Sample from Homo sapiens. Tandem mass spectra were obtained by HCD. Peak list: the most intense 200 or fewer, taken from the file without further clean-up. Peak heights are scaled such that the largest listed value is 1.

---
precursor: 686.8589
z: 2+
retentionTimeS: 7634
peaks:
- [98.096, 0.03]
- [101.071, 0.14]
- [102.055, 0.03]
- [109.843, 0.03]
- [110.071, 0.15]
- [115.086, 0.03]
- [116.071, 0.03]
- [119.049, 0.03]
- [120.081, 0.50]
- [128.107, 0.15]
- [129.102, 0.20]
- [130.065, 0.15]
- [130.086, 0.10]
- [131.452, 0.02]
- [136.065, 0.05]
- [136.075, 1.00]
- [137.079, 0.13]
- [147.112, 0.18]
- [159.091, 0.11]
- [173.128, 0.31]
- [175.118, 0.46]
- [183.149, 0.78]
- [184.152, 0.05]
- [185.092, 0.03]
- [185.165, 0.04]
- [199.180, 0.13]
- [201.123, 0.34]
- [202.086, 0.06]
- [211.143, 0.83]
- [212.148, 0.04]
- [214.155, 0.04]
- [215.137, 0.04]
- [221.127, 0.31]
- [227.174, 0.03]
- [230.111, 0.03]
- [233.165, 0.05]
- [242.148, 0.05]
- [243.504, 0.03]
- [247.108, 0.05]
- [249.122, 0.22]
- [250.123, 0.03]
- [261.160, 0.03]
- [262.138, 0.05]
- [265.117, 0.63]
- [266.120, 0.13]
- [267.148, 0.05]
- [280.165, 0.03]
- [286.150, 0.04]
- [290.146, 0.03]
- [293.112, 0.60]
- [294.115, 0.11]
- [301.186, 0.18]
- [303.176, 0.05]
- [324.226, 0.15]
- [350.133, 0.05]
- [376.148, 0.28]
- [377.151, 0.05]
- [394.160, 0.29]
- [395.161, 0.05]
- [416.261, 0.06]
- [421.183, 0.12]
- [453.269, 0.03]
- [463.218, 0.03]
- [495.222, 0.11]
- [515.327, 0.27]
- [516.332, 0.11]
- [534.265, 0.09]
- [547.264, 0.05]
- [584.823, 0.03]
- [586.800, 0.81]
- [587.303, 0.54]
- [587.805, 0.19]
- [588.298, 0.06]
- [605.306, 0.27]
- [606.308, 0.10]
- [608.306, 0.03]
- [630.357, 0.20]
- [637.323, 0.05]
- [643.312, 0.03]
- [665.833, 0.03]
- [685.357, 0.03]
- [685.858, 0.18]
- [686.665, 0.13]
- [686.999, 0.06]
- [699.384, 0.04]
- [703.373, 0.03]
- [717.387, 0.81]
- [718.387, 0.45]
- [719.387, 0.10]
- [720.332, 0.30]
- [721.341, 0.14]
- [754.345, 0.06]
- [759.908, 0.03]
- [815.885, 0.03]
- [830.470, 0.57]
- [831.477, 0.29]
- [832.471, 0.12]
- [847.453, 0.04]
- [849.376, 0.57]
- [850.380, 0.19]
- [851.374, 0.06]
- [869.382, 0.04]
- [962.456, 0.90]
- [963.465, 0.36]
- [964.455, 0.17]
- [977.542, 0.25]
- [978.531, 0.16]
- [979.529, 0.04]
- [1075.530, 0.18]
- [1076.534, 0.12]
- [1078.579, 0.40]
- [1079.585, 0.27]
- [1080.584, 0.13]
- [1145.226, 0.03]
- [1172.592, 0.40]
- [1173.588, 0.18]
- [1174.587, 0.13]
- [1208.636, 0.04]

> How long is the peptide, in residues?
12 residues long.

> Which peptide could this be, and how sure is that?
* VTPLLEDALMDR 99%

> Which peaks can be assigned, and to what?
{"102.055": "imm(E)", "173.128": "a2", "175.118": "y1", "201.123": "b2", "280.165": "b3-H2O", "290.146": "y2", "324.226": "int. PLL", "421.183": "y3", "453.269": "int. PLLE", "534.265": "y4", "586.800": "y10 2+", "587.303": "y10 2+ M+1", "587.805": "y10 2+ M+2", "605.306": "y5", "606.308": "y5 M+1", "637.323": "y11 2+", "720.332": "y6", "721.341": "y6 M+1", "849.376": "y7", "850.380": "y7 M+1", "962.456": "y8", "963.465": "y8 M+1", "1075.530": "y9", "1076.534": "y9 M+1", "1172.592": "y10", "1173.588": "y10 M+1", "1174.587": "y10 M+2"}

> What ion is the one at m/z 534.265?
m/z 534.265 is identified as y4, representing the last 4 residues (LMDR), charge 1+.

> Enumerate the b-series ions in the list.
b2.